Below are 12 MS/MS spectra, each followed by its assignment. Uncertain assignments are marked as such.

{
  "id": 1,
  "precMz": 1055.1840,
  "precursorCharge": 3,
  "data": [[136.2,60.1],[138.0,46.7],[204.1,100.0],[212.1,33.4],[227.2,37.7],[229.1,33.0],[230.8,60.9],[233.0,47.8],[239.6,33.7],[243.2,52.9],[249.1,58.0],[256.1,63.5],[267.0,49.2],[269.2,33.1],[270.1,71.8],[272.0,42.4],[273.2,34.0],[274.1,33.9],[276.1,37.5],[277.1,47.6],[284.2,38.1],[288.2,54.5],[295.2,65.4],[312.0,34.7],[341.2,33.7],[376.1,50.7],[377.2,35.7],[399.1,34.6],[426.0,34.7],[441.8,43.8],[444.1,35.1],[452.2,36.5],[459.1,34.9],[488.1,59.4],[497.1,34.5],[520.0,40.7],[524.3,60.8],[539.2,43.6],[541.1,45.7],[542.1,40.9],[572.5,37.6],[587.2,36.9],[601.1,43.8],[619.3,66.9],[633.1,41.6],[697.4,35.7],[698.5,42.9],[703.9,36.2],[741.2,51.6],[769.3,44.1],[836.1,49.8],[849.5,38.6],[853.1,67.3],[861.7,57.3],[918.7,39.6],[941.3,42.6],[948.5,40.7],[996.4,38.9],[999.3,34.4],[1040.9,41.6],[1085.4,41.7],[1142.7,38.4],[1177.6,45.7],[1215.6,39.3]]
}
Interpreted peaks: {"270.1": "b_2", "619.3": "b_5", "1177.6": "b_21++", "1085.4": "b_19++", "948.5": "b_8", "1215.6": "y_22++", "849.5": "b_7"}
Ranked matches:
  LRHLVDDVPPTQS[Phospho]FDAGLQLAGAQS[Phospho]LVR: 40%
  LRHLVDDVPPT[Phospho]QSFDAGLQLAGAQS[Phospho]LVR: 40%
  LRHLVDDVPPT[Phospho]QS[Phospho]FDAGLQLAGAQSLVR: 15%
Too few site-determining ions to place the modification firmly.

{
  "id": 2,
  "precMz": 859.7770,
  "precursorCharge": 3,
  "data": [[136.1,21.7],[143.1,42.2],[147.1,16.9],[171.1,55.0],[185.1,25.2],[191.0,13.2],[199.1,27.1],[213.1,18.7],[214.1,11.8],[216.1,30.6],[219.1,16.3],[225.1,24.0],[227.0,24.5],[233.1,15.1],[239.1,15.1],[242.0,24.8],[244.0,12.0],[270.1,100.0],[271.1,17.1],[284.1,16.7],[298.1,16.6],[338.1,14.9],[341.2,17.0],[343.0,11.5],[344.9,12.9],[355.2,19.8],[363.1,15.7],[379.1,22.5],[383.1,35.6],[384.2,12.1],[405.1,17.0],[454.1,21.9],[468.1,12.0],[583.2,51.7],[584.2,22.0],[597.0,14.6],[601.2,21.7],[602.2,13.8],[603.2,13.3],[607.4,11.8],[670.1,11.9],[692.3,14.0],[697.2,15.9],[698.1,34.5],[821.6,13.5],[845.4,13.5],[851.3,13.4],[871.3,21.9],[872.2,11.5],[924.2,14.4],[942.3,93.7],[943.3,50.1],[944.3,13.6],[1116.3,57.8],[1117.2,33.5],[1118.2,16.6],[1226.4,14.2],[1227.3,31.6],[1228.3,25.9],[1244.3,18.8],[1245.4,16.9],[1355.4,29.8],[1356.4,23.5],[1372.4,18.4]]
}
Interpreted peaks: no assignments
Ranked matches: no peptide assigned

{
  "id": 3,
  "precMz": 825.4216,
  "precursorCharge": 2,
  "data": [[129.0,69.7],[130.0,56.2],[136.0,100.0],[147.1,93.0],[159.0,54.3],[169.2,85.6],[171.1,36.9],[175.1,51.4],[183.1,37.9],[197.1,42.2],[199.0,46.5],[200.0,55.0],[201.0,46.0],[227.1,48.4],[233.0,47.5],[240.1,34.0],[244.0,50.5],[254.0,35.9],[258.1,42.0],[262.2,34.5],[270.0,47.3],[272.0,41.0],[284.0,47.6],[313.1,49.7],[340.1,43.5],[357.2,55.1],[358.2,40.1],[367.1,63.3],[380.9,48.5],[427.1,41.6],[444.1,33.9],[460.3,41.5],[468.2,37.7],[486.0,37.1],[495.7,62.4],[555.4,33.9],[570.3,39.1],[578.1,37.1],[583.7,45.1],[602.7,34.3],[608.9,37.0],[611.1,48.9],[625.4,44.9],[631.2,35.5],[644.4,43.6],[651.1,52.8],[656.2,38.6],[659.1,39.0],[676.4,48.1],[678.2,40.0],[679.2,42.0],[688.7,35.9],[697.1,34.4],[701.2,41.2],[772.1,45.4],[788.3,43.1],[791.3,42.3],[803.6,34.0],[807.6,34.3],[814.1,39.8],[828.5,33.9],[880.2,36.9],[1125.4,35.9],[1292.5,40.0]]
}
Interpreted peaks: no assignments
Ranked matches: no peptide assigned

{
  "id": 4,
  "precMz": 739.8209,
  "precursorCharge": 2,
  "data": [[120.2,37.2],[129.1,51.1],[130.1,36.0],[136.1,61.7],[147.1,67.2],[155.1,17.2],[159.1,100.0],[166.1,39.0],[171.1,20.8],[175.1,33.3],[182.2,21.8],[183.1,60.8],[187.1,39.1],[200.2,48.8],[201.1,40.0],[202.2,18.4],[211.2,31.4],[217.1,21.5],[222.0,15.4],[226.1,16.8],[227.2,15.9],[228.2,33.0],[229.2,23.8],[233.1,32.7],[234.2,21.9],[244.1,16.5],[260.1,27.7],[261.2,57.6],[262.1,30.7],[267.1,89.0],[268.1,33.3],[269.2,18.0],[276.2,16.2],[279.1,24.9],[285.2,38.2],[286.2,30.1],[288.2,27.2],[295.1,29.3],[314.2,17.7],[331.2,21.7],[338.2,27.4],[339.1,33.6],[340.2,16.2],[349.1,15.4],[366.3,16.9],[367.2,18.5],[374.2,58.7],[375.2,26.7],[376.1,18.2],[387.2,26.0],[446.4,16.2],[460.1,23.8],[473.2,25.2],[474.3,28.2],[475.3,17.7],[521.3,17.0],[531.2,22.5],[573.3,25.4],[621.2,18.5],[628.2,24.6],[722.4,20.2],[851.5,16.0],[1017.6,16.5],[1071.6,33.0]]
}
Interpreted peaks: no assignments
Ranked matches: unidentified

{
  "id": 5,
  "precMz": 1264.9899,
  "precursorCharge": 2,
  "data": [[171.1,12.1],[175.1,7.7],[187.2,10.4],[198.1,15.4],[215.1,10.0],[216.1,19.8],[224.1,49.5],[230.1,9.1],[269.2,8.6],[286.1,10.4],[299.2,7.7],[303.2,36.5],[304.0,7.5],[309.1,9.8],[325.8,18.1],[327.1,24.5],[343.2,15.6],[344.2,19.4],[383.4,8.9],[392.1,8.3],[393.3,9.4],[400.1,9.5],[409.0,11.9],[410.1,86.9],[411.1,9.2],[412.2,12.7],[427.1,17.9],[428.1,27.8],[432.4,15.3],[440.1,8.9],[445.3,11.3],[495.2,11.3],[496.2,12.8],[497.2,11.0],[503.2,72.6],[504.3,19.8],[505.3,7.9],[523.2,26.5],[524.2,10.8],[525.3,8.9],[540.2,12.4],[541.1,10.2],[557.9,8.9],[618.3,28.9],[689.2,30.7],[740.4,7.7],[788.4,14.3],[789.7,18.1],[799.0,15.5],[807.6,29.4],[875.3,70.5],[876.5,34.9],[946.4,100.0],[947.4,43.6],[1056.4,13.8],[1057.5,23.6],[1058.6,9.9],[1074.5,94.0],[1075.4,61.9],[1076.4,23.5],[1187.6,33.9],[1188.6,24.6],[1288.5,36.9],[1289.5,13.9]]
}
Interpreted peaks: no assignments
Ranked matches: not identified

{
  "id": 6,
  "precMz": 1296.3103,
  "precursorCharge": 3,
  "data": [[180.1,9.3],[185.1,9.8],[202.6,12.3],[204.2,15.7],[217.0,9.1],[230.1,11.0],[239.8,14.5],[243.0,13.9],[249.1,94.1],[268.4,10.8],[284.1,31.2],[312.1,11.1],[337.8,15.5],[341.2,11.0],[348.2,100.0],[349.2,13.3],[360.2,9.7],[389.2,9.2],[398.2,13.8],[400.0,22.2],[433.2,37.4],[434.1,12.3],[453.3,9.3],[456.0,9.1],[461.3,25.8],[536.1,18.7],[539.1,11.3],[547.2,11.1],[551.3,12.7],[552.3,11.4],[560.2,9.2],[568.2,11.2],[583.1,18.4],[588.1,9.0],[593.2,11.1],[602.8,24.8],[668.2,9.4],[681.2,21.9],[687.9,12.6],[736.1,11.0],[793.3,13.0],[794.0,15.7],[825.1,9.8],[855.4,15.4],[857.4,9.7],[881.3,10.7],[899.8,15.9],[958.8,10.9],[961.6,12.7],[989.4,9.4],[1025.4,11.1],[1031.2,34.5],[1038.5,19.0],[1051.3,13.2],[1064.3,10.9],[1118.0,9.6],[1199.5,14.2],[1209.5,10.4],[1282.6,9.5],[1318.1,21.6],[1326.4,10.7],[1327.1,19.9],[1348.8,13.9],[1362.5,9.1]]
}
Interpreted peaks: no assignments
Ranked matches: no peptide assigned

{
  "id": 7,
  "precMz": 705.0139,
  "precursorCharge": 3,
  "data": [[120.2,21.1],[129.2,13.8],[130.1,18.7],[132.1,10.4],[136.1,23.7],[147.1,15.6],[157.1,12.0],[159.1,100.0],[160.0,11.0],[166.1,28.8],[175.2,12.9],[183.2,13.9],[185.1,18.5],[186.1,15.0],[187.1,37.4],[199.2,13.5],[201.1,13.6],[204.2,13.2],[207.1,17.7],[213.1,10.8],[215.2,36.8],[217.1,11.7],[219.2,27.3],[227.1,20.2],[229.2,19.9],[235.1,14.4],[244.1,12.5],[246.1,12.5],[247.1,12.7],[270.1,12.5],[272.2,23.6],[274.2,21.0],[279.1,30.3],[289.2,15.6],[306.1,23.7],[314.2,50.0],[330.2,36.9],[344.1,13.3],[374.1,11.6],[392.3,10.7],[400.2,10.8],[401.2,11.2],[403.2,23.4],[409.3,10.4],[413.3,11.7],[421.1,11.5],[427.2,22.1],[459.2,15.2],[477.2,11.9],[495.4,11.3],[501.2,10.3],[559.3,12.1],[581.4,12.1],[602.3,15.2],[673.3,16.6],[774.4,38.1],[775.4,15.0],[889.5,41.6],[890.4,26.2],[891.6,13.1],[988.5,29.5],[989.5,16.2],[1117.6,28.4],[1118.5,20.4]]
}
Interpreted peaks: {"330.2": "b_4", "279.1": "b_6++", "988.5": "y_8", "272.2": "y_2", "989.5": "y_8 iso1", "175.2": "y_1", "401.2": "b_5", "400.2": "y_3"}
Ranked matches:
  KGSGARPASPEST[Phospho]PRPGQPR: 60%
  KGSGARPASPES[Phospho]TPRPGQPR: 20%
  KGSGARPAS[Phospho]PESTPRPGQPR: 15%
  KGS[Phospho]GARPASPESTPRPGQPR: 5%
Too few site-determining ions to place the modification firmly.

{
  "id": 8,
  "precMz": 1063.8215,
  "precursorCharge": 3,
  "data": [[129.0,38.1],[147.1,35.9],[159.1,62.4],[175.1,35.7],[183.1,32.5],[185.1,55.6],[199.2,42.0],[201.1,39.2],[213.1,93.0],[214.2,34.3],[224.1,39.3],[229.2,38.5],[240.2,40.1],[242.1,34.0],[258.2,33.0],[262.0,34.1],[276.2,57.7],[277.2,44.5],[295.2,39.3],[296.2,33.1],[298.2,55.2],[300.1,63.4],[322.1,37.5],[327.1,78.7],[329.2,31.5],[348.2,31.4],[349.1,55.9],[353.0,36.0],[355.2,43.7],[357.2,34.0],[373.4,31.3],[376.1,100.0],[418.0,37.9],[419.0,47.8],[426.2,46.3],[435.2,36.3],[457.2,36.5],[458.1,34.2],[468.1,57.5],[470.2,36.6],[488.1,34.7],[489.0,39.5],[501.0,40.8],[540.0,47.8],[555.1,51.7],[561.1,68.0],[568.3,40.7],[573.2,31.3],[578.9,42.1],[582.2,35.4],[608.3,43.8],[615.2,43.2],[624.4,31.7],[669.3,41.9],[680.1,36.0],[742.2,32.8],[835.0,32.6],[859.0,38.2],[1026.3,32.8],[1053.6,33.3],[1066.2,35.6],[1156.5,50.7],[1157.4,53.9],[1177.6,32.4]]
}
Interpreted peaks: no assignments
Ranked matches: unassigned

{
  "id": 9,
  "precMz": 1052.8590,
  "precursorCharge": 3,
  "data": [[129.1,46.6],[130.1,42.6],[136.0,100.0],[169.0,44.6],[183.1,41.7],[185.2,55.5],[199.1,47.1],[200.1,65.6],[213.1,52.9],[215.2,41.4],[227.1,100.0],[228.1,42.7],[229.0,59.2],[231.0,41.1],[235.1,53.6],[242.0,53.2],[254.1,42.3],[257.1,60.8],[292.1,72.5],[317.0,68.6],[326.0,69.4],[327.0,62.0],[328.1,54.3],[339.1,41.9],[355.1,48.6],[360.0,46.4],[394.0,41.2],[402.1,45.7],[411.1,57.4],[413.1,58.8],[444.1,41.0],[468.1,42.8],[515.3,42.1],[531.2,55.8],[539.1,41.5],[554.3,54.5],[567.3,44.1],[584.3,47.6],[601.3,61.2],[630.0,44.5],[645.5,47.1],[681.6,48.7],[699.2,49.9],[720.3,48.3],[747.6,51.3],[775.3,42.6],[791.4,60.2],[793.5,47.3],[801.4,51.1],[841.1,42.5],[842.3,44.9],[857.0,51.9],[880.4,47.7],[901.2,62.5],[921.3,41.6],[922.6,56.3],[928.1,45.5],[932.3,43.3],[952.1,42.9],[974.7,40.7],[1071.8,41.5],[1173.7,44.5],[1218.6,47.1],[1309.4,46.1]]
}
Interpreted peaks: no assignments
Ranked matches: none found

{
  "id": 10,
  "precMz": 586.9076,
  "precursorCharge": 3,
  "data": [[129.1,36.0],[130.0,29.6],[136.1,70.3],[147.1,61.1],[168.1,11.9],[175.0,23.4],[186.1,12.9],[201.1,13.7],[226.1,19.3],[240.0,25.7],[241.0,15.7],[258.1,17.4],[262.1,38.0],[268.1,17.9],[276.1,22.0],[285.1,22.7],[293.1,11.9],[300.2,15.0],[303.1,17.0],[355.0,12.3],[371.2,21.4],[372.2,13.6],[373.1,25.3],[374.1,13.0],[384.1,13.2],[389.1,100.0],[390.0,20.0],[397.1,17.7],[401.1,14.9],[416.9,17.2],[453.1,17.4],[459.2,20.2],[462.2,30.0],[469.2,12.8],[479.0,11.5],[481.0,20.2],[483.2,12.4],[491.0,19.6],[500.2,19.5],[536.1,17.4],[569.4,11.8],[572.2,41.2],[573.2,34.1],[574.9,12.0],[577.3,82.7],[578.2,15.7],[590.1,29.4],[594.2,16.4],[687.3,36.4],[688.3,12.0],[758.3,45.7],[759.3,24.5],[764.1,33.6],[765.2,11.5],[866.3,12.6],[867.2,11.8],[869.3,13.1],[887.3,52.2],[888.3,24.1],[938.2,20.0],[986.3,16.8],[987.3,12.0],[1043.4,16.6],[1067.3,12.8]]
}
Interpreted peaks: no assignments
Ranked matches: no confident match

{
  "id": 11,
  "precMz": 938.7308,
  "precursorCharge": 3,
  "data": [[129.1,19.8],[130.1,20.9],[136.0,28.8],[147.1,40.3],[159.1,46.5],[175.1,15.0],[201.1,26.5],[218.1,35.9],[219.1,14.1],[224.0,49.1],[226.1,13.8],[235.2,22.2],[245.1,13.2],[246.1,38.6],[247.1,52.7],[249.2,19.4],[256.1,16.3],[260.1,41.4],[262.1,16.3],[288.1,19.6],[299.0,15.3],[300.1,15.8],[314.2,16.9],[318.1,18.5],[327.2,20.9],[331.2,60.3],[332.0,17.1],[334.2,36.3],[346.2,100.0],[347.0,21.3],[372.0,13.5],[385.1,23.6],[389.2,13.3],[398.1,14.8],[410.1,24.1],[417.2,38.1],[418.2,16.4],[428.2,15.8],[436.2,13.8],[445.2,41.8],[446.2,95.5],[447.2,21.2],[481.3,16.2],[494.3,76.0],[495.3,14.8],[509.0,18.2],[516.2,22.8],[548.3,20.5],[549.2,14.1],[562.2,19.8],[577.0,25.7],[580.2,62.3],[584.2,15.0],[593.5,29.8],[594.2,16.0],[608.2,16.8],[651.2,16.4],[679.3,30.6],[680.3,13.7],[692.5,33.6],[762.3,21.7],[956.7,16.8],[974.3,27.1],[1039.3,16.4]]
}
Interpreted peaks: {"494.3": "b_3", "147.1": "y_1", "334.2": "b_2", "692.5": "y_6", "136.0": "Y immonium", "974.3": "y_16++", "130.1": "y_1-NH3", "129.1": "y_1-H2O", "956.7": "b_15-H3PO4++", "1039.3": "y_17++", "495.3": "b_3 iso1", "389.2": "y_3-H2O"}
Ranked matches:
  [Acetyl]-KYC[Carbamidomethyl]EDESRAY[Phospho]LGM[Oxidation]ST[Phospho]LGDLIFK: 25%
  [Acetyl]-KYC[Carbamidomethyl]EDESRAYLGM[Oxidation]S[Phospho]T[Phospho]LGDLIFK: 25%
  [Acetyl]-KYC[Carbamidomethyl]EDESRAY[Phospho]LGM[Oxidation]S[Phospho]TLGDLIFK: 15%
Too few site-determining ions to place the modification firmly.

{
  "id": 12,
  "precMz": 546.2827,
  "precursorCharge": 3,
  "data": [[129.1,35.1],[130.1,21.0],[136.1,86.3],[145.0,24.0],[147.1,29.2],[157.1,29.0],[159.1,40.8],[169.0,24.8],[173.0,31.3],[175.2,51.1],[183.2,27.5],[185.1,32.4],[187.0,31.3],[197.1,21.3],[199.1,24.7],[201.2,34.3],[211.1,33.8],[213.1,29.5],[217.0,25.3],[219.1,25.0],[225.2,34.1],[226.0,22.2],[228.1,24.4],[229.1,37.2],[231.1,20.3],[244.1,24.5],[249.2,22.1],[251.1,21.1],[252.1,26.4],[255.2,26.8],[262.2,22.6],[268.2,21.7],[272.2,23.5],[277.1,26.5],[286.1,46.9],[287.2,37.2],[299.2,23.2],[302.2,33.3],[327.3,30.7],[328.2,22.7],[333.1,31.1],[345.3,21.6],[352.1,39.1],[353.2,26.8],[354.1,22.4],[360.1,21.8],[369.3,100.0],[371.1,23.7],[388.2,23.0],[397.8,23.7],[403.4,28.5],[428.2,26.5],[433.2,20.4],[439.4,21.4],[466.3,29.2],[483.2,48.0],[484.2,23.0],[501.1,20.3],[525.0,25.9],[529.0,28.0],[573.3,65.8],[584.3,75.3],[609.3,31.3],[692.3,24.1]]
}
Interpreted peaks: {"369.3": "y_3", "175.2": "y_1", "352.1": "b_8++", "609.3": "y_10++", "157.1": "y_1-H2O", "255.2": "y_2-NH3", "252.1": "b_3", "272.2": "y_2"}
Ranked matches:
  GPPPAPEGKT[Phospho]RVPPR picked at isotope +1: 55%

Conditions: Species: Mus musculus. The spectra were recorded on Orbitrap Fusion Lumos. Fragment masses are of low resolution, good to about 0.5 m/z.